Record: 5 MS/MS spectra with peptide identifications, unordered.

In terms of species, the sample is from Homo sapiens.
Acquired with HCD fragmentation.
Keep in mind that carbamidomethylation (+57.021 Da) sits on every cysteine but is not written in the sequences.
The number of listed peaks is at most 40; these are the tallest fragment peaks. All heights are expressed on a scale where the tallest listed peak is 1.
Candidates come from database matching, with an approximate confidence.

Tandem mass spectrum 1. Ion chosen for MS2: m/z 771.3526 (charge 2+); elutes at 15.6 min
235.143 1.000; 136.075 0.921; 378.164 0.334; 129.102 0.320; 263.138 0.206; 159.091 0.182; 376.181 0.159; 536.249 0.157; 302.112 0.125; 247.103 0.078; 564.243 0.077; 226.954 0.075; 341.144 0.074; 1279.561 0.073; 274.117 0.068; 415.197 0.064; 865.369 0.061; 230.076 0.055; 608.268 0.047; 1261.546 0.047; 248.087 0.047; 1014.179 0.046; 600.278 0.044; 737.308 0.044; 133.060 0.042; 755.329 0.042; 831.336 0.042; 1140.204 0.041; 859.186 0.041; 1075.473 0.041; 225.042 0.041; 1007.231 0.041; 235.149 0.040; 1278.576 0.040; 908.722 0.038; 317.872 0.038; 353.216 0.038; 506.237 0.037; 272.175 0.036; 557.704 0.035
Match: YVDWIQETMKN(+0.98)N [85%] / YVDWIQETMKNN(+0.98) [10%]
These differ only in where the modification sits.
Share of listed intensity explained: 75%; Measured neutral mass: 1540.691 Da; Residues the ladder does not order: Y1-V2, T8-M9
Assigned peaks for the first candidate: 235.143: a2, 136.075: immonium Y, 378.164: b3, 263.138: b2, 159.091: immonium W, 376.181: y3, 536.249: a4, 302.112: internal-DW, 564.243: b4, 1279.561: y10, 274.117: internal-DW-CO, 415.197: internal-DWI, 865.369: y7, 230.076: y2-H2O, 608.268: y5, 1261.546: y10-H2O, 248.087: y2, 737.308: y6, 133.060: y1

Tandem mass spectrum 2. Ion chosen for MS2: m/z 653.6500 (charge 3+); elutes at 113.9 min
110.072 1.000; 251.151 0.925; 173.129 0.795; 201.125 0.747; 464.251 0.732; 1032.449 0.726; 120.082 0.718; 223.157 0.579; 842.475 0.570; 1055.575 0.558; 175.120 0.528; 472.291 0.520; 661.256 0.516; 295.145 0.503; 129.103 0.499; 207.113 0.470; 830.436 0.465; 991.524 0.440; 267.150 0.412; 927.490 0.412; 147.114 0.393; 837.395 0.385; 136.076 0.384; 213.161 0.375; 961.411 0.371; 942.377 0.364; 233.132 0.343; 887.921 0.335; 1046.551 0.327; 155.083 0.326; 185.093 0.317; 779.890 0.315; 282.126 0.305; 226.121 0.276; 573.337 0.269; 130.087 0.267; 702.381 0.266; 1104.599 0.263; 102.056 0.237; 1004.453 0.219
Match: (+42.01)-AATDSMRGEAPGAETPSLR [99%]
Share of listed intensity explained: 35%; Measured neutral mass: 1957.928 Da; Residues the ladder does not order: A1-A2, S5-E9, G12-A13, P16-L18
Assigned peaks: 464.251: y9^2, 1032.449: b10, 175.120: y1, 472.291: y4, 830.436: y8, 927.490: y9, 837.395: y16^2, 961.411: b9, 887.921: y17^2, 185.093: b2, 779.890: y15^2, 226.121: internal-APG, 573.337: y5, 702.381: y6, 102.056: immonium E, 1004.453: a10

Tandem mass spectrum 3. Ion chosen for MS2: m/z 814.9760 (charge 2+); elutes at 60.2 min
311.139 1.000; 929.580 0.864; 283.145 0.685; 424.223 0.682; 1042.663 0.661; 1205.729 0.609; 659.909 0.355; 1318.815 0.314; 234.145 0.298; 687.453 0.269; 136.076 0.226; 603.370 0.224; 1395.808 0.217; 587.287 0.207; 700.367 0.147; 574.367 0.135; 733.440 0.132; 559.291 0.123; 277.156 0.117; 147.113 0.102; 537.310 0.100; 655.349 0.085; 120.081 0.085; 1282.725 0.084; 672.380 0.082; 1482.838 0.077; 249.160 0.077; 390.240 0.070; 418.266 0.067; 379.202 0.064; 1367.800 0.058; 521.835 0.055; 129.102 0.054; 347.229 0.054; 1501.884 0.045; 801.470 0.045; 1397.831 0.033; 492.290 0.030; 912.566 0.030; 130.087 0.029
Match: YFLYLIELRALSK [99%]
Share of listed intensity explained: 95%; Measured neutral mass: 1627.937 Da; Residues the ladder does not order: I6-E7
Assigned peaks: 311.139: b2, 929.580: y8, 283.145: a2, 424.223: b3, 1042.663: y9, 1205.729: y10, 659.909: y11^2, 1318.815: y11, 234.145: y2, 687.453: y6, 136.076: immonium Y, 603.370: y10^2, 1395.808: b11, 587.287: b4, 700.367: b5, 574.367: y5, 733.440: y12^2, 559.291: a4, 277.156: internal-LY, 147.113: y1, 537.310: internal-FLYL, 120.081: immonium F, 1282.725: b10, 672.380: a5, 1482.838: b12, 249.160: internal-LY-CO, 390.240: internal-LYL, 418.266: y4, 521.835: y9^2, 129.102: y1-H2O, 347.229: y3, 130.087: y1-NH3

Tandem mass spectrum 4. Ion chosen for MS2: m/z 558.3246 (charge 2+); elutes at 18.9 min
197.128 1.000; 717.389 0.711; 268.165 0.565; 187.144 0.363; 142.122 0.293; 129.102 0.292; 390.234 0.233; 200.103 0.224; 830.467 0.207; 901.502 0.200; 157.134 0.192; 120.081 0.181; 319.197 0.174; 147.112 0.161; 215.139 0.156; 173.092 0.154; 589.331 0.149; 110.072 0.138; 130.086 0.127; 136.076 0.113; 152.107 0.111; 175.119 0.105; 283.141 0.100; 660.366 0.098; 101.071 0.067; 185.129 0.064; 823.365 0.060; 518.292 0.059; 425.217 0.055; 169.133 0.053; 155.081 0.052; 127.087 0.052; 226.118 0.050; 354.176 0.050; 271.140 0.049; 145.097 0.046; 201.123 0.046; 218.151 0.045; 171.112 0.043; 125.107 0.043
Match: LTALGAAQATAK [99%]
Share of listed intensity explained: 80%; Measured neutral mass: 1114.635 Da; Residues the ladder does not order: L1-T2
Assigned peaks: 197.128: b2-H2O, 717.389: y8, 268.165: b3-H2O, 187.144: a2, 129.102: y1-H2O, 390.234: y4, 200.103: internal-AQ, 830.467: y9, 901.502: y10, 157.134: internal-AL-CO, 319.197: y3, 147.112: y1, 215.139: b2, 173.092: internal-TA, 589.331: y6, 130.086: y1-NH3, 660.366: y7, 101.071: immonium Q, 185.129: internal-AL, 518.292: y5, 155.081: internal-TA-H2O, 271.140: internal-AAQ, 145.097: internal-TA-CO, 201.123: y2-NH3, 218.151: y2, 171.112: internal-LG

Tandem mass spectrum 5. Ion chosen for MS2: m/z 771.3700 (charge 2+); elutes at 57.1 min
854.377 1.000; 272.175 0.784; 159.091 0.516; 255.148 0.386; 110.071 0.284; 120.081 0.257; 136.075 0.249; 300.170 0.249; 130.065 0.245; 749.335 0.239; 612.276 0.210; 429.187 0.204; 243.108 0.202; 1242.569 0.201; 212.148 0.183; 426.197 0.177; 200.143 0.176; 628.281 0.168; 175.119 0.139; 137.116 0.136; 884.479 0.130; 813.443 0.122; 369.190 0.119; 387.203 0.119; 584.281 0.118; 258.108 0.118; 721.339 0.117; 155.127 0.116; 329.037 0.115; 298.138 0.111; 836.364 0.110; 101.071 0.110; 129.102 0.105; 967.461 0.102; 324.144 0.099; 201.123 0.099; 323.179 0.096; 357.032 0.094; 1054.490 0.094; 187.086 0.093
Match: WLSTSIPEAQWHS [99%]
Share of listed intensity explained: 63%; Measured neutral mass: 1540.725 Da; Residues the ladder does not order: W1-L2, P7-E8, A9-Q10, H12-S13
Assigned peaks: 854.377: y7, 272.175: a2, 159.091: immonium W, 110.071: immonium H, 300.170: b2, 749.335: internal-PEAQWH, 612.276: internal-PEAQW, 429.187: y3, 243.108: y2, 1242.569: y11, 426.197: internal-PEAQ, 628.281: y5, 369.190: b3-H2O, 387.203: b3, 298.138: internal-PEA, 836.364: y7-H2O, 101.071: immonium Q, 967.461: y8, 324.144: internal-WH, 201.123: internal-LS, 1054.490: y9